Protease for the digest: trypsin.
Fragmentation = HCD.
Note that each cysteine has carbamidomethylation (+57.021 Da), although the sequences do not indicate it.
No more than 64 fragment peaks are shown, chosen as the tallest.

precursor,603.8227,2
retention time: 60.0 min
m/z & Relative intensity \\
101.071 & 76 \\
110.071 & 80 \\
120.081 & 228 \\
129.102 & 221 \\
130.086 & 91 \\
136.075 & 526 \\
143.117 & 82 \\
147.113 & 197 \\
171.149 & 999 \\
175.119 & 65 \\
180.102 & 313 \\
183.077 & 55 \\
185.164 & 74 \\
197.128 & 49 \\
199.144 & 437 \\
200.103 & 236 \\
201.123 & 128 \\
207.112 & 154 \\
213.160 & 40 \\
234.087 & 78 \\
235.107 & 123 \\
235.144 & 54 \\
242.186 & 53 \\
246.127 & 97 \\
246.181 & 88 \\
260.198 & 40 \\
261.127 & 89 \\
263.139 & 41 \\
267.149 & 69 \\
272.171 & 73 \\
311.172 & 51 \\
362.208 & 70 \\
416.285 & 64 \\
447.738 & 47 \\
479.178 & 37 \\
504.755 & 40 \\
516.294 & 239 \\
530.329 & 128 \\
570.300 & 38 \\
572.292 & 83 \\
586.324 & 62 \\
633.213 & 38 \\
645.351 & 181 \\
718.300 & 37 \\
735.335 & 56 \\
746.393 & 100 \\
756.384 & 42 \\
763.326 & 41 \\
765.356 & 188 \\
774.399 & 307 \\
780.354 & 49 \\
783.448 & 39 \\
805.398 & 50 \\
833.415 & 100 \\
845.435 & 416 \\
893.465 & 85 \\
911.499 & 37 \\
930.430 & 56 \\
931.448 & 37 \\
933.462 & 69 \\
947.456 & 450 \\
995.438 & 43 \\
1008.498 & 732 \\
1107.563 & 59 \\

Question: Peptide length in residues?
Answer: Number of residues: 11.

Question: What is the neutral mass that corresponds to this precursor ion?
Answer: First m/z − 1.00728, then × 2: 1205.631 Da.

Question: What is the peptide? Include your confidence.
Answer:
1. VVYAEDNGIVK, probability 0.99

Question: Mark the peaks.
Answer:
129.102 → y1-H2O
130.086 → y1-NH3
136.075 → imm Y
147.113 → y1
171.149 → a2
185.164 → int(IV-CO)
199.144 → b2
207.112 → int(YA-CO)
213.160 → int(IV)
235.107 → int(YA)
235.144 → int(VY-CO)
246.181 → y2
263.139 → int(VY)
362.208 → b3
416.285 → y4
479.178 → int(YAED)
504.755 → y9 2+
530.329 → y5
645.351 → y6
756.384 → y7-H2O
774.399 → y7
845.435 → y8
1008.498 → y9
1107.563 → y10

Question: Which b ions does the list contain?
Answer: b2 and b3.

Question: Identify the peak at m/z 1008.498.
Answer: The peak at m/z 1008.498 comes from y9, that is, the last 9 residues (YAEDNGIVK), charge 1+.